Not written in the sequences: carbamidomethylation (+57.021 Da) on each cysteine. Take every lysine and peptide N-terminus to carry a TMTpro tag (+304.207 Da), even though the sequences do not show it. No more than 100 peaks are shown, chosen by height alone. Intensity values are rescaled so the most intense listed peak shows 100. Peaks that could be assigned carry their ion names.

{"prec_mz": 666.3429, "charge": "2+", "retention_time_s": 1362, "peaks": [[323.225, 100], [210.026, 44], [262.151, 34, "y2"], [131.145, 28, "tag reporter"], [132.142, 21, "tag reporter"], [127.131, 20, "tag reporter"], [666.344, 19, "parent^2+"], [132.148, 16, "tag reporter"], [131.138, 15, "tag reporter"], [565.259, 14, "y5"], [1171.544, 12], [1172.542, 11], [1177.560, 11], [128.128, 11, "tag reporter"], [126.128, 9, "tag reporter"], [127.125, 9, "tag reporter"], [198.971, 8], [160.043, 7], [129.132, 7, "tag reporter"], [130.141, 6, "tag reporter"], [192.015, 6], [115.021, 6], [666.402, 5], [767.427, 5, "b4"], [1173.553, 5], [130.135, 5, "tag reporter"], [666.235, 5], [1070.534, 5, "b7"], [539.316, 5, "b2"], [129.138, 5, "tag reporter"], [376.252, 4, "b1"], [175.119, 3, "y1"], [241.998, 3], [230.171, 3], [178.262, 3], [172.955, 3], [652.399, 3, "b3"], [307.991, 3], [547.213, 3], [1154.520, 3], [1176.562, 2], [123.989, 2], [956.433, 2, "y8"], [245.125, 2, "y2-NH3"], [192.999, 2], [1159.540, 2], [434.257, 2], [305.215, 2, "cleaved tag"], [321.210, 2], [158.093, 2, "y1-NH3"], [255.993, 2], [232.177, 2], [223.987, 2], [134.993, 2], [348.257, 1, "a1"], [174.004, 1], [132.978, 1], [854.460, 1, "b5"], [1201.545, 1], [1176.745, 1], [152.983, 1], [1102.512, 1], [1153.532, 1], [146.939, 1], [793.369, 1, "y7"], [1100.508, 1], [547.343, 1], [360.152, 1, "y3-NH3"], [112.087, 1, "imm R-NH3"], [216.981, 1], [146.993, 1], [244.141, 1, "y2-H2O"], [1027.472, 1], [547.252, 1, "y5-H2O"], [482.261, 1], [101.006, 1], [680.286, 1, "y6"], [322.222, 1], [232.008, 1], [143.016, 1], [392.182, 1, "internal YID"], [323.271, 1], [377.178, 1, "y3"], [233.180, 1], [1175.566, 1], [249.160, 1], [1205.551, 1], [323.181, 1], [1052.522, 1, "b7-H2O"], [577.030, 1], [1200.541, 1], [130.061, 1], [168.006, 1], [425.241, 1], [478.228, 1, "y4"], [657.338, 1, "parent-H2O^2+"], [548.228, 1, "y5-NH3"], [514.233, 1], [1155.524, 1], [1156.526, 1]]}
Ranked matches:
#1 AYIDSTDSR (confidence 0.99)
Theoretical neutral mass: 1330.6689 Da
Matched intensity: 48%
Bond coverage: 8 of 8
Protein match: Titin (Ttn, A2ASS6)
Taxon: Mus musculus
Observed mass: 1330.671 Da
Stretches of unproven order: none

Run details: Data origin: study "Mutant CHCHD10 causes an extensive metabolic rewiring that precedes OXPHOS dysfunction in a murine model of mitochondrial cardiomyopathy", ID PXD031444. Sample organism: Mus musculus. Experimental condition: material: heart. The proteins were cleaved with trypsin. Data were collected with HCD fragmentation on Orbitrap Fusion Lumos.